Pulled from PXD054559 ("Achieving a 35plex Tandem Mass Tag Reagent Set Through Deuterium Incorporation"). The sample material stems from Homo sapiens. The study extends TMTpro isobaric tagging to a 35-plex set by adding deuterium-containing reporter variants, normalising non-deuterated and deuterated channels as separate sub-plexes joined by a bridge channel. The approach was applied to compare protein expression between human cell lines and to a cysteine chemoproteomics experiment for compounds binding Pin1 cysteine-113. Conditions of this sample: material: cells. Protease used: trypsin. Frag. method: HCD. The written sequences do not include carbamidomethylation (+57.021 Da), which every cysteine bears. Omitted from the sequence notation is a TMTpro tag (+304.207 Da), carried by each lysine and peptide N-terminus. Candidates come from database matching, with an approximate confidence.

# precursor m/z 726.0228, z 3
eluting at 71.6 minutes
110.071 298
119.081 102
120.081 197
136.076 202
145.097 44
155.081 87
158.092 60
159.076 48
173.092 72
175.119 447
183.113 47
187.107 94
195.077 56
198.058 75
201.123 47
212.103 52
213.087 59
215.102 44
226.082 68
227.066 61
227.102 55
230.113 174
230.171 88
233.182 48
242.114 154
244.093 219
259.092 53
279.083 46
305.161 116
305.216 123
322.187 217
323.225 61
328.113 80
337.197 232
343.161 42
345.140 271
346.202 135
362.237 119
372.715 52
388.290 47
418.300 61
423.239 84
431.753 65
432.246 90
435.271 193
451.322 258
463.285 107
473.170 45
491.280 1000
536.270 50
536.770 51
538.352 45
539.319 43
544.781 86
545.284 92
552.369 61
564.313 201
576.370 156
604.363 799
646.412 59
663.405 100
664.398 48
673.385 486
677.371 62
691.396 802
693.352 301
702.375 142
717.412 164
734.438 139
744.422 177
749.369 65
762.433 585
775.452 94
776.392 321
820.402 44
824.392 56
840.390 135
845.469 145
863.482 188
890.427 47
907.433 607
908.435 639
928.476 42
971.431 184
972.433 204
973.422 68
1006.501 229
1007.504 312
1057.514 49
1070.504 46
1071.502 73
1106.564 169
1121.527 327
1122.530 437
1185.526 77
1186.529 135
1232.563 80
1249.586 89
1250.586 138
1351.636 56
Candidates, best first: {"GEISATQDVMM(ox)EEIFR": "80%", "GEISATQDVM(ox)MEEIFR": "20%"}
Measured neutral mass: 2175.047 Da
Annotated peaks for the leading candidate:
ion	m/z
y1	175.12
y2	322.19
y3	435.27
y4	564.31
y5	693.35
y6	840.39
y7	971.43
y8	1070.50
y9	1185.53
b1	362.24
b2	491.28
b3	604.36
b4	691.40
b5	762.43
b6	863.48
b8	1106.56
y1-NH3	158.09
y2-NH3	305.16
y6-CH4SO	776.39
y7-CH4SO	907.43
y8-CH4SO	1006.50
y9-CH4SO	1121.53
y10-CH4SO	1249.59
b4-H2O	673.39
b5-H2O	744.42
b6-H2O	845.47
a2	463.29
a3	576.37
a5	734.44
AT-CO internal	145.10
AT-H2O internal	155.08
SA internal	159.08
AT internal	173.09
IS-H2O internal	183.11
DV-CO internal	187.11
IS internal	201.12
TQ-H2O internal	212.10
DV internal	215.10
TQ internal	230.11
QD internal	244.09
EE internal	259.09
MM(ox) internal	279.08
QDV internal	343.16
TQD internal	345.14
imm F	120.08
tag ion	305.22
y7-CH4SO+i	908.44
y7+i	972.43
y9-CH4SO+i	1122.53